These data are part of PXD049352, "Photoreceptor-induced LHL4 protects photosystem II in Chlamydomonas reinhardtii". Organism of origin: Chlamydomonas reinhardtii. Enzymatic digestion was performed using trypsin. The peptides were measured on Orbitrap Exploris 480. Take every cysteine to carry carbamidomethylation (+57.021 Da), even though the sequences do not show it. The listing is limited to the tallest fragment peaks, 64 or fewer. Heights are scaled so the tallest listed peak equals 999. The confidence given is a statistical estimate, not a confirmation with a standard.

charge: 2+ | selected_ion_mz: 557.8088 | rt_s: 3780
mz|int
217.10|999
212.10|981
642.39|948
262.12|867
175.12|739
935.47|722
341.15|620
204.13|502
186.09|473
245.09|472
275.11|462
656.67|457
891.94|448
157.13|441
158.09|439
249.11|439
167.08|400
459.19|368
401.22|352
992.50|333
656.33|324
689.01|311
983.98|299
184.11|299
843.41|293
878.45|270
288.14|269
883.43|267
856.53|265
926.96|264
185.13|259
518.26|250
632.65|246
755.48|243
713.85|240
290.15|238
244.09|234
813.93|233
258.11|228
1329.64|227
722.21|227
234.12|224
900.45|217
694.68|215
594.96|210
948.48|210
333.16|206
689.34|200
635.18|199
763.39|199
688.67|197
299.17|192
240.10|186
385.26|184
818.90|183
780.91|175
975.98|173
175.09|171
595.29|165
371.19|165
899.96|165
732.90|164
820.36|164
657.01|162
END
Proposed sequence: EETLGSLPIR
Confidence: strong
Modifications: none | Elemental formula: C48H83N13O17 | Matched intensity: 13% | Cleavages seen: 5 of 9 | Source protein: Uncharacterized protein (CHLRE_06g266900v5, A0A2K3DN15) | Residues: 150-159
Fragment ions: 175.12 (y1) | 385.26 (y3) | 642.39 (y6) | 755.48 (y7) | 856.53 (y8) | 158.09 (y1-NH3)